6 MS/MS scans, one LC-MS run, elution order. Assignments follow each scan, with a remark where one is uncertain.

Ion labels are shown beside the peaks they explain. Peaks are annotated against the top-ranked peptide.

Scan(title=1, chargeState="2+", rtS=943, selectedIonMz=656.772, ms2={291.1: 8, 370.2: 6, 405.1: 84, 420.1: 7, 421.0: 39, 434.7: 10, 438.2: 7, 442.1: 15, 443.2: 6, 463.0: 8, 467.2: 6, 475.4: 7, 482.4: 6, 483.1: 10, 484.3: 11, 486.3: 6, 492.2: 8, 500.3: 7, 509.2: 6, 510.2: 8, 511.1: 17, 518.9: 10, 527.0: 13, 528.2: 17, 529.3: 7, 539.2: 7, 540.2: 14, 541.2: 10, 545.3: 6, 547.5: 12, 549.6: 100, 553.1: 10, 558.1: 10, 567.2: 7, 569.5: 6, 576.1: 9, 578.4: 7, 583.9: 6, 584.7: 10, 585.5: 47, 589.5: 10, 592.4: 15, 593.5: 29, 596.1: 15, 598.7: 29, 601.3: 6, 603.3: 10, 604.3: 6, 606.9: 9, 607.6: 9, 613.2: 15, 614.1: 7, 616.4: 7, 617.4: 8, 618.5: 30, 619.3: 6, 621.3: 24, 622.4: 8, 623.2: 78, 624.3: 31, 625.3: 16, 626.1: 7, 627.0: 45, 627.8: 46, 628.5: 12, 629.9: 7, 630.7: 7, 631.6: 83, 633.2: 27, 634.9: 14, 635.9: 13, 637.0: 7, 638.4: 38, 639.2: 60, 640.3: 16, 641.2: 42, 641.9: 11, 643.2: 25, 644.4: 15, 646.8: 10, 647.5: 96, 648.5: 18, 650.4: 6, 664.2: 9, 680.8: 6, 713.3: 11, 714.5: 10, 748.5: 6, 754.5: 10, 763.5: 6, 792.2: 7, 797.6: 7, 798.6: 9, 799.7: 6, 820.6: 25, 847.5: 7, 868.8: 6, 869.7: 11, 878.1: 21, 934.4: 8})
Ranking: unassigned

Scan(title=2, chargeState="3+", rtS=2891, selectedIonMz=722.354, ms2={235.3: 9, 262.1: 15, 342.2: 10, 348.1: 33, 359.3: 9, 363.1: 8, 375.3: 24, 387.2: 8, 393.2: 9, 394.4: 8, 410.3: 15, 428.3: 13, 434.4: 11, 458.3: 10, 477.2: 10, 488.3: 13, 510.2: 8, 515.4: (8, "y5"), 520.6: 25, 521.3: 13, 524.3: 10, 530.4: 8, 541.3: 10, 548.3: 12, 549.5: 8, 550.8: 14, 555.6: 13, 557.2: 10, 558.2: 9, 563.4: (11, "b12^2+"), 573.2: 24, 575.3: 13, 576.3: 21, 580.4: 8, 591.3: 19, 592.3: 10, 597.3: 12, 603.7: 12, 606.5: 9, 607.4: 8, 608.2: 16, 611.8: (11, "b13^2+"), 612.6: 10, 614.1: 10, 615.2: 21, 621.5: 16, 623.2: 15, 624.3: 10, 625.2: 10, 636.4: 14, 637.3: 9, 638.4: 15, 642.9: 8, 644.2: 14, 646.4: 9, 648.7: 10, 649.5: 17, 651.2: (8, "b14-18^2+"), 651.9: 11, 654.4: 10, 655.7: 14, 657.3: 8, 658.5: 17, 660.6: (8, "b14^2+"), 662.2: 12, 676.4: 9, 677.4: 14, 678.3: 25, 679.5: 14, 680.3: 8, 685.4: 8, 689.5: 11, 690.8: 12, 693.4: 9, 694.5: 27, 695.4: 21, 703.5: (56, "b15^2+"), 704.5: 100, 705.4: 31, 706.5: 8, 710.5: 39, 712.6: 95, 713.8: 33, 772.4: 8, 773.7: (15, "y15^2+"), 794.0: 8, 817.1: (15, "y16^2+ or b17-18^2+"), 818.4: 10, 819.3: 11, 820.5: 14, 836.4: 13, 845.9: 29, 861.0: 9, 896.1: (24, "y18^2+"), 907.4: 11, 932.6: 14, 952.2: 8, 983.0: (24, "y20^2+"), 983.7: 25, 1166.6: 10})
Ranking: {"SLSSTGSLPSHAPPSEDAATPR": 0.95}
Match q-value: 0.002 | Protein match: Rho GTPase-activating protein 7 (DLC1, Q96QB1)

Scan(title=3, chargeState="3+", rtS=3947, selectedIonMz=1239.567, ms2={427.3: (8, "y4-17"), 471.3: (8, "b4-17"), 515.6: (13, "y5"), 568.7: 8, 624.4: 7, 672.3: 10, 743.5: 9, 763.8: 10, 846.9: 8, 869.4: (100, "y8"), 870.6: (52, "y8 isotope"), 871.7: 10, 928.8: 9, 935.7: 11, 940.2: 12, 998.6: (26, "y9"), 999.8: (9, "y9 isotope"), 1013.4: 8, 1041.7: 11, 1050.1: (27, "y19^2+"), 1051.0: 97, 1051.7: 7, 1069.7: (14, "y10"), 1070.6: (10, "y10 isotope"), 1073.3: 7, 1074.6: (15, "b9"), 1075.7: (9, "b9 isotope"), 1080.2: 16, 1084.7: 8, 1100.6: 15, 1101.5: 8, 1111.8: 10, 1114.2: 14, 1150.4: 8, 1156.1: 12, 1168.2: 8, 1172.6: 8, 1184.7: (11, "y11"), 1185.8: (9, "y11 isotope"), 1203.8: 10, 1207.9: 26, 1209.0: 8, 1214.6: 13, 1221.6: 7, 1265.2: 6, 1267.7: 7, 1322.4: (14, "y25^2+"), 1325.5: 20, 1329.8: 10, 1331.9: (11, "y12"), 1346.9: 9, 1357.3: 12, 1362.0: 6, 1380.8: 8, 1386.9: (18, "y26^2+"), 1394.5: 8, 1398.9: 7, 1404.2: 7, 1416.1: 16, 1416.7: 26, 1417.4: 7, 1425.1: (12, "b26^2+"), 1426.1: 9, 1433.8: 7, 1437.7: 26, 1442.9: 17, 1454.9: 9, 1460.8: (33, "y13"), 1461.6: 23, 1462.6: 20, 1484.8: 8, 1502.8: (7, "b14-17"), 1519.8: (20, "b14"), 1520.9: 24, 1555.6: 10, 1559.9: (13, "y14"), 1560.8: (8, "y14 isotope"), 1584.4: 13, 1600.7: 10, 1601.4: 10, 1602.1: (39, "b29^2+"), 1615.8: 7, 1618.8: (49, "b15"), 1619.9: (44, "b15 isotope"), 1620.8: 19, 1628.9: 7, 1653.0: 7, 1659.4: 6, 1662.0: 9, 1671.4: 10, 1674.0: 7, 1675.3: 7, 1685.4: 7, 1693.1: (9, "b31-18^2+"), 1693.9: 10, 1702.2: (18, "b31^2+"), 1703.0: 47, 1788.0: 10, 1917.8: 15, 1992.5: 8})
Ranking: {"TEEQKTEVEETAGSVPAEELVEM[Oxidation]DAEPQEAEPAK": 0.90}
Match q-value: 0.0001 | Protein match: A-kinase anchor protein 12 (AKAP12, Q02952)

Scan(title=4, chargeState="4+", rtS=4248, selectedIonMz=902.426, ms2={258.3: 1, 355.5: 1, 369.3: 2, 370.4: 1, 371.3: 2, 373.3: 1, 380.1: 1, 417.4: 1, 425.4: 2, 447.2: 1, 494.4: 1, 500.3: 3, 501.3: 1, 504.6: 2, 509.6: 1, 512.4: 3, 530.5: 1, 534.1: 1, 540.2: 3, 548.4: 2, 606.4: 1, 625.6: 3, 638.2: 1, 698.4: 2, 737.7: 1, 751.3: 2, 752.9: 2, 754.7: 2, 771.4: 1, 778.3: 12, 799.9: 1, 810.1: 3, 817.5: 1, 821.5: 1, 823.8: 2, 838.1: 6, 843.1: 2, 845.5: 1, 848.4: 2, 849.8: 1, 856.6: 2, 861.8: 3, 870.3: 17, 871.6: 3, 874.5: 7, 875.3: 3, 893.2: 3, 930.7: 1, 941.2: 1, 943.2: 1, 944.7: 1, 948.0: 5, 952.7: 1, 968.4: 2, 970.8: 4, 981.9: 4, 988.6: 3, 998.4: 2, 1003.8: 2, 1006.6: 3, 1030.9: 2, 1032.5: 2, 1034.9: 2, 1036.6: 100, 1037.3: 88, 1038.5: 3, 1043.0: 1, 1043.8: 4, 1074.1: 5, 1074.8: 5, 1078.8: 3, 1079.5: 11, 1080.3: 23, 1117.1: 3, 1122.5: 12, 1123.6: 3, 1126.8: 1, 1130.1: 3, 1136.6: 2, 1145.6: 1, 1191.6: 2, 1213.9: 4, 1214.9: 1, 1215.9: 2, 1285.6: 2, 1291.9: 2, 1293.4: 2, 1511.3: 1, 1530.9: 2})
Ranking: not identified

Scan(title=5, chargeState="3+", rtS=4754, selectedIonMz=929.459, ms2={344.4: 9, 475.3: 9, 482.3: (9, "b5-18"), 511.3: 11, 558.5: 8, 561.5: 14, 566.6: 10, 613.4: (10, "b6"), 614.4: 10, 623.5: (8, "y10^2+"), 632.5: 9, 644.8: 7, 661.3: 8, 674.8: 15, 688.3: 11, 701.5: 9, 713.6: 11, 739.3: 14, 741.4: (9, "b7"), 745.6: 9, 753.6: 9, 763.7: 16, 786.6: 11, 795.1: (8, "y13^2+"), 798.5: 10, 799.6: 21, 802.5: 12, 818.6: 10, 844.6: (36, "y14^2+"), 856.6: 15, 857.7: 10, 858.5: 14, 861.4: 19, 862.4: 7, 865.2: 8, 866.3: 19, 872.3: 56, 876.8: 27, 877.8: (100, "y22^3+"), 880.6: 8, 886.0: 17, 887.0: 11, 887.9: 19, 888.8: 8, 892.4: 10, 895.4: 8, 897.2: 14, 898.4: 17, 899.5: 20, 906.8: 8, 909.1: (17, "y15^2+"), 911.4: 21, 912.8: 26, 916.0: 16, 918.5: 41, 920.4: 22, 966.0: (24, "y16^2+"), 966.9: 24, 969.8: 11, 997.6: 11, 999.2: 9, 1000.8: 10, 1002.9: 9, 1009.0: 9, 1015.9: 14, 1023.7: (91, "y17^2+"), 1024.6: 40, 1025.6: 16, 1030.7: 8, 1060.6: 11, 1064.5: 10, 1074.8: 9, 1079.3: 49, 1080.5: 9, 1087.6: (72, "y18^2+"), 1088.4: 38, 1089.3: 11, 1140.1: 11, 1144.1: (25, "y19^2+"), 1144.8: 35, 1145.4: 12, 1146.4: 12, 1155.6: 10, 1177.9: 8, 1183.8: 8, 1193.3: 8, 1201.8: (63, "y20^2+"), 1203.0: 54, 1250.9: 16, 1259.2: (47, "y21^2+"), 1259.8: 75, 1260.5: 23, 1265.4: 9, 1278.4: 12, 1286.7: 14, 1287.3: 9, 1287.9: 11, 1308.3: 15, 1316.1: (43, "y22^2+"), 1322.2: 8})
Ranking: {"GVLDDLQDNEVLTENEKELVEQEK": 0.99}
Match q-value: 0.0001 | Protein match: Caspase recruitment domain-containing protein 8 (CARD8, Q9Y2G2)

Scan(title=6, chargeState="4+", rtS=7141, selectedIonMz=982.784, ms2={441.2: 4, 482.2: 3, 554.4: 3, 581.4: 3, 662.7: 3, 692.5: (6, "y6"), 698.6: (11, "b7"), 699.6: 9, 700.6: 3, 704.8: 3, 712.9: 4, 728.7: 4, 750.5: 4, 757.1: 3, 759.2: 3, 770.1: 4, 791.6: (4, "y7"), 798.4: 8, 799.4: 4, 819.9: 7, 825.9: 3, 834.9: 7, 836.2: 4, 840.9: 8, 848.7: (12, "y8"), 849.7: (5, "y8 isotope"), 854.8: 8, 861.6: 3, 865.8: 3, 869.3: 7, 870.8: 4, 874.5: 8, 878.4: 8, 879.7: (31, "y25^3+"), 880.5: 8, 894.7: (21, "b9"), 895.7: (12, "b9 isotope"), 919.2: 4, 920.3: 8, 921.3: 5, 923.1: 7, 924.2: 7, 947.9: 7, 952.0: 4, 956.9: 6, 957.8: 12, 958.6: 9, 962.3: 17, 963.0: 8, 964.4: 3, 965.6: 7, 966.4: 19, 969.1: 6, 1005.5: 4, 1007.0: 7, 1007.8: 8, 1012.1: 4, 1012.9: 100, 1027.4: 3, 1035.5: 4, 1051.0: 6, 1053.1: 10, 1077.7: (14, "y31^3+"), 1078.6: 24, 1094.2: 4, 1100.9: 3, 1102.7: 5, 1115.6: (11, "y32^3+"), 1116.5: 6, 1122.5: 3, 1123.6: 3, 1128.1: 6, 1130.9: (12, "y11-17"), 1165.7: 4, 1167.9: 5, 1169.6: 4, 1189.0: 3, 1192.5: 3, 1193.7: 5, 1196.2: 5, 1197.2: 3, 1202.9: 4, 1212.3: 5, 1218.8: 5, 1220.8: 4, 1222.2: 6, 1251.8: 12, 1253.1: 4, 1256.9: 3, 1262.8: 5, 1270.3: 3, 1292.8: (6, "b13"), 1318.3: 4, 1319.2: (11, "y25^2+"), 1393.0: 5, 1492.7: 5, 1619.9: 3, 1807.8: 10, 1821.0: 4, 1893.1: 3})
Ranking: {"AVDVAELPVPPGFPPIQGLEATKPTQQSLVGVLETAMK": 0.90}
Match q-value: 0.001 | Protein match: Coiled-coil and C2 domain-containing protein 1A (CC2D1A, Q6P1N0)

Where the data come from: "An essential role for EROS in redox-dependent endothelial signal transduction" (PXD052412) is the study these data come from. Sample from Homo sapiens. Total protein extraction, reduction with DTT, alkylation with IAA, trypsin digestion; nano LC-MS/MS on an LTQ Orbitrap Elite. Experimental condition: strain: HUVEC; material: cells. The proteins underwent trypsin digestion. MS2 spectra: CID, acquired on LTQ Orbitrap Elite. Fragment tolerance: 0.5 m/z.